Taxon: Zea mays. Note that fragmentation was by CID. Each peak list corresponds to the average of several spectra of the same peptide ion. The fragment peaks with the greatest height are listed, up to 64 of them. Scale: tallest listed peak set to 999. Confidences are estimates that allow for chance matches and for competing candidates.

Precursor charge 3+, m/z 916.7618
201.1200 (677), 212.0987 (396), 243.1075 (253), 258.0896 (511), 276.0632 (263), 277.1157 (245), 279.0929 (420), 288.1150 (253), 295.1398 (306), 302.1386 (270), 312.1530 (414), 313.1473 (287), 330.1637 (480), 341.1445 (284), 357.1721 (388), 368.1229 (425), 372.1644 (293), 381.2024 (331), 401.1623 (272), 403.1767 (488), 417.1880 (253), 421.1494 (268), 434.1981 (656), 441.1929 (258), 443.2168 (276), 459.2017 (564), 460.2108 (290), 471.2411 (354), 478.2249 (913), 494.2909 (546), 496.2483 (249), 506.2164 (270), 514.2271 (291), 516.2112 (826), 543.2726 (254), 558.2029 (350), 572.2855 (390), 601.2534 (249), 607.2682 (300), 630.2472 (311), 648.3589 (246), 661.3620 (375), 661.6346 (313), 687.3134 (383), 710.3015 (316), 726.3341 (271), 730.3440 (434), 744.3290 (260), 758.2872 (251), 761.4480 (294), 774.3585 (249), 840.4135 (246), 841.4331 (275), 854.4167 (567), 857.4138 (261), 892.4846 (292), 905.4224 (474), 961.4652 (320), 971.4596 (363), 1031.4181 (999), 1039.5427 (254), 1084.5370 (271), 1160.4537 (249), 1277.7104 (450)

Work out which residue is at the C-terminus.
That is threonine (T).

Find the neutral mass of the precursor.
That works out to 2747.264 Da: (m/z − 1.00728) × 3.

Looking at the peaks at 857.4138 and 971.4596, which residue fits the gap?
Measured gap 114.0458 versus residue mass 114.0429: a match to asparagine (N).

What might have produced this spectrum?
1. VETEIDGLNIYDILEPC[Carbamidomethyl]YHAPADT (0.99)

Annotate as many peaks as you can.
403.18  y4
1031.42  y9
516.21  y9++
1160.45  y10
330.16  b3
459.20  b4
572.29  b5
687.31  b6
744.33  b7
857.41  b8
971.46  b9
1084.54  b10
288.12  y3-H2O
312.15  b3-H2O
441.19  b4-H2O
726.33  b7-H2O
201.12  a2
372.16  int YHA
421.15  int PC[Carbamidomethyl]Y
471.24  int DILE
506.22  int NIYD
558.20  int PC[Carbamidomethyl]YH
460.21  b4 isotope

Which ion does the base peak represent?
m/z 1031.4181 is y9: the last 9 residues (PCYHAPADT), charge 1+.